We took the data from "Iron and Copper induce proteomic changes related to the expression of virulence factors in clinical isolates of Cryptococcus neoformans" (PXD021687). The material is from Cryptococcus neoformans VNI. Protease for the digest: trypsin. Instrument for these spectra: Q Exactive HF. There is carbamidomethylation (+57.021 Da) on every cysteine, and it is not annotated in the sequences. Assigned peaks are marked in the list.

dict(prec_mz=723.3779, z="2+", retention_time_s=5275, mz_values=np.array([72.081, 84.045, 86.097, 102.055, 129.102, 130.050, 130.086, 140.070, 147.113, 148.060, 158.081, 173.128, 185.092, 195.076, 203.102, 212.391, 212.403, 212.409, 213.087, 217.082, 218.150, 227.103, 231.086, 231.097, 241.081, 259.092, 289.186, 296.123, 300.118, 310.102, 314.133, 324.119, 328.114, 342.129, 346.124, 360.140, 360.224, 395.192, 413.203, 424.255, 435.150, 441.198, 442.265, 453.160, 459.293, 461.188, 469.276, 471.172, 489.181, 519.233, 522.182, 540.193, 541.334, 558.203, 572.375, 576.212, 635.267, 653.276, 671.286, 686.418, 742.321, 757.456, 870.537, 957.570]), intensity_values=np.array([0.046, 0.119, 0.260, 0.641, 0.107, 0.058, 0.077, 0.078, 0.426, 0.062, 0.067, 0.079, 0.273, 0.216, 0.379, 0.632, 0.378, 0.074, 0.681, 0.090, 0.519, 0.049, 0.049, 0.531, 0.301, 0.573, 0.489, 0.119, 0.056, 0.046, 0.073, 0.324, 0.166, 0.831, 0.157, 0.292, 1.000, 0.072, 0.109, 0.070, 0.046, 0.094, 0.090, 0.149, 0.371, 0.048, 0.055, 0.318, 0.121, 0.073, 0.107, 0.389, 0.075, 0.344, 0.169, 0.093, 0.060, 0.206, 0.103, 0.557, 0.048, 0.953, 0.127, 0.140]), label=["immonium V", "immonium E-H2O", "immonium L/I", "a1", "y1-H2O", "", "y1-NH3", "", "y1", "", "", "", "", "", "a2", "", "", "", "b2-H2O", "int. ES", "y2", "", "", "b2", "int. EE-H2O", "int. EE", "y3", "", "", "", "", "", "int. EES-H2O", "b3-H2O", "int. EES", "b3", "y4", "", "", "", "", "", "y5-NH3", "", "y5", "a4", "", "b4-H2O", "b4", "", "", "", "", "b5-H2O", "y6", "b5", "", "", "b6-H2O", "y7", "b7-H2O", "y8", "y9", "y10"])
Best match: ETEESLANLVAAAK
ID confidence: high
Modified residues: none
Precursor mass error: +0.2 ppm
Matched intensity: 73%
Bonds covered: 12 of 13
From protein: 5-methyltetrahydropteroyltriglutamate--homocysteine S-methyltransferase (CNAG_01890, J9VXF1)
Order taken from the database: E1-T2